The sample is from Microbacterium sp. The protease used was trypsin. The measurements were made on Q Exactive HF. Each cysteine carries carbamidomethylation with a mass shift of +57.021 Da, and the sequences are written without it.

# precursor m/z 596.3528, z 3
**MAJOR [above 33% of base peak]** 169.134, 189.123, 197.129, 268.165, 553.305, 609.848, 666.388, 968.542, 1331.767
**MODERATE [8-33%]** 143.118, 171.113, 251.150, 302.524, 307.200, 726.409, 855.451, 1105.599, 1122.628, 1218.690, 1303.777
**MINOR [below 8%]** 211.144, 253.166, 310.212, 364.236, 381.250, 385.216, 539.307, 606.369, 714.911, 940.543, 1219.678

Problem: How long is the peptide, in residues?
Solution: 16 residues in total.

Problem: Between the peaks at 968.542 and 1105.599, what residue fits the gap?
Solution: It works out to 137.057, which fits histidine (H) (residue mass 137.059).

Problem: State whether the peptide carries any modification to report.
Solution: No, none to report.

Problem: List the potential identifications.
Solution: IRDILDELHLLPVAVA
Confidence: near certain

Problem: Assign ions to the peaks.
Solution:
- 169.134: int PV-CO
- 171.113: y2-H2O
- 189.123: y2
- 197.129: int PV
- 211.144: int LP
- 251.150: int LH
- 253.166: b2-NH3
- 268.165: int PVA
- 310.212: int LPV
- 364.236: int LHL
- 381.250: int LPVA
- 385.216: b3
- 553.305: b9 2+
- 609.848: b10 2+
- 666.388: b11 2+
- 714.911: b12 2+
- 726.409: b6
- 855.451: b7
- 940.543: a8
- 968.542: b8
- 1105.599: b9
- 1218.690: b10
- 1303.777: a11
- 1331.767: b11

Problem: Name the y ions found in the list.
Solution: y2.

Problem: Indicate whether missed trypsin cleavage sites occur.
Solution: 1 missed: after R2.

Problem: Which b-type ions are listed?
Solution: b3, b6, b7, b8, b9, b10, b11 and b12.

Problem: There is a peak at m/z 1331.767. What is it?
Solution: Peak m/z 1331.767 -> b11: the first 11 residues (IRDILDELHLL), charge 1+.